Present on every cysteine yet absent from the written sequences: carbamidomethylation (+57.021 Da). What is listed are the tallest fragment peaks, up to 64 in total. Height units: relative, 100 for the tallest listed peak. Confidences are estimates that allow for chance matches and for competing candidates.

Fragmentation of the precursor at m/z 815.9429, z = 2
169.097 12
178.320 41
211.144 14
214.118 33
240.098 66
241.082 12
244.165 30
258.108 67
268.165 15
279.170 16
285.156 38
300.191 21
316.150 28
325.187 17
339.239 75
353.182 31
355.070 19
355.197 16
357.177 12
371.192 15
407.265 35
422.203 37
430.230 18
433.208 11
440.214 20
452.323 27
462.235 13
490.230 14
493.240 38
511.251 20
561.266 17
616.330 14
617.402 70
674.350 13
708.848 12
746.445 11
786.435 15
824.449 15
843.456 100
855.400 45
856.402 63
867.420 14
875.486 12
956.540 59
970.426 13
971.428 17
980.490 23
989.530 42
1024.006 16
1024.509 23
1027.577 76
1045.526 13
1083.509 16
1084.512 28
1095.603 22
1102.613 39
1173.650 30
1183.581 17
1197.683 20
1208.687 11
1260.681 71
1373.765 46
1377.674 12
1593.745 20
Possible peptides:
- EQLSALNEEPLKLF | 90%
Formula: C74H119N17O24
Monoisotopic mass: 1629.8614 Da
Error: +6.0 ppm
Explained intensity: 40%
Stretches of unproven order: E1-Q2, P10-L11, L13-F14
Identified fragments:
* 240.098 = b2-H2O
* 241.082 = b2-NH3
* 258.108 = b2
* 279.170 = y2
* 339.239 = internal-PLK
* 353.182 = b3-H2O
* 357.177 = internal-LNE
* 371.192 = b3
* 407.265 = y3
* 440.214 = b4-H2O
* 452.323 = internal-PLKL
* 511.251 = b5-H2O
* 617.402 = y5
* 746.445 = y6
* 867.420 = b8-H2O
* 875.486 = y7
* 989.530 = y8
* 1102.613 = y9
* 1173.650 = y10
* 1260.681 = y11
* 1373.765 = y12
Apparently also in the isolation window: IGFDGLAIGGLSVGEPK/2 at m/z 815.45, with y2 244.165, y4 430.230, b4 433.208, b5 490.230, y6 616.330, b7 674.350, y8 786.435, y9 843.456, y10 956.540, y11 1027.577, y13 1197.683

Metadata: The proteins had been digested by trypsin. These are HCD spectra.